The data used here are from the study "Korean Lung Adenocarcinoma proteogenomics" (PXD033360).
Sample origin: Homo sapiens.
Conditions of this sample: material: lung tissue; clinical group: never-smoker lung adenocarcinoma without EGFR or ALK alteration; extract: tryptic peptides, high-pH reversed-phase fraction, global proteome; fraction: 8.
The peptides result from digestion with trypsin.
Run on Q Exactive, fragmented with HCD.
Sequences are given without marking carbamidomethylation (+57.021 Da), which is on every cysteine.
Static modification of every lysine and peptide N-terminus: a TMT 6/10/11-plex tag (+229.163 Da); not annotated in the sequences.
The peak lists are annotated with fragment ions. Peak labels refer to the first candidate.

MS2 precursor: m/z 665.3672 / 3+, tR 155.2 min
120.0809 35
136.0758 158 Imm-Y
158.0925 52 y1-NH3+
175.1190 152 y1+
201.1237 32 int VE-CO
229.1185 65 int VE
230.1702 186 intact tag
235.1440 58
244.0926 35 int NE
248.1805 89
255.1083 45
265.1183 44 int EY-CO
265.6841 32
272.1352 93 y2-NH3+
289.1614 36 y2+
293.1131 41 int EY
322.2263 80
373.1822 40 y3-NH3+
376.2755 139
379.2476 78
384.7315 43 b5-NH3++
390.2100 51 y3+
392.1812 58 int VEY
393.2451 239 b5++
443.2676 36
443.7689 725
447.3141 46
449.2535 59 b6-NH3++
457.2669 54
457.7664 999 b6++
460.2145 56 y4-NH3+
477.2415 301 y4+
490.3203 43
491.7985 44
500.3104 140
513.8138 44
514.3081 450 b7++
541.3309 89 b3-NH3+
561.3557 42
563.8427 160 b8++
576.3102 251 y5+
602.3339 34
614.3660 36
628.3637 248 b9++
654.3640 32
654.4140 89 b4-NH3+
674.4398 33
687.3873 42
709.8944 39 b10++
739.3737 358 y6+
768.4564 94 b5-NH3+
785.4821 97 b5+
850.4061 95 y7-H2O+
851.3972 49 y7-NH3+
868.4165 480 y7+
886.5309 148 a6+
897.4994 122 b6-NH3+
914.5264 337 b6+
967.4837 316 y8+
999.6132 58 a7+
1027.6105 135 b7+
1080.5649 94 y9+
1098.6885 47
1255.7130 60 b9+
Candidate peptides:
1) RATLNELVEYVSTNR - 0.99
PTMs: only the fixed ones
Calculated mass: 1993.0795 Da
Precursor mass error: +0.1 ppm
Intensity explained: 77%
Bonds covered: 10 of 14
Protein's organism: Homo sapiens